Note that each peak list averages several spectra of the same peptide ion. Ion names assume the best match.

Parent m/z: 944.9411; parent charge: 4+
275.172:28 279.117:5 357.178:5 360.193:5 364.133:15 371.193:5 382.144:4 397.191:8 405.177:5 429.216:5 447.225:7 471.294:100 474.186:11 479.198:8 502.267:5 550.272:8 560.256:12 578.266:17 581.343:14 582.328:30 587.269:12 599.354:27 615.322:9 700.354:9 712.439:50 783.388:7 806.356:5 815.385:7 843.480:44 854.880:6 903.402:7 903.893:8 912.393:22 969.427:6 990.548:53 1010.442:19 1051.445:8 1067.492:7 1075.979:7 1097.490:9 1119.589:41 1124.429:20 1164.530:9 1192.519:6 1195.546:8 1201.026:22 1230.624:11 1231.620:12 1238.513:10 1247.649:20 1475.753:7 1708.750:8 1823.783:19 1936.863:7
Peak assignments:
y3: 275.172
internal FM: 279.117
internal DIQ: 357.178
b3-H2O: 364.133
internal IQE: 371.193
b3: 382.144
internal QEF: 405.177
y5: 471.294
b4: 479.198
a5: 550.272
b5-H2O: 560.256
b5: 578.266
y6-NH3: 582.328
y6: 599.354
y11-H2O++: 615.322
y7: 712.439
b7: 806.356
y8: 843.480
y9: 990.548
y10: 1119.589
y11-NH3: 1230.624
y11-NH3 isotope: 1231.620
y11: 1247.649
y13: 1475.753
Candidate: YSMPVPMM(ox)NIIN(deam)GGEHADNNVDIQEFMIQPVGAK [possible, 55%] or YSMPVPMMNIIN(deam)GGEH(ox)ADNNVDIQEFMIQPVGAK [unlikely, 15%] or YSMPVPM(ox)MNIIN(deam)GGEHADNNVDIQEFMIQPVGAK [unlikely, 10%]

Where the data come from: In terms of species, the sample is from Escherichia coli. The data were collected using HCD fragmentation.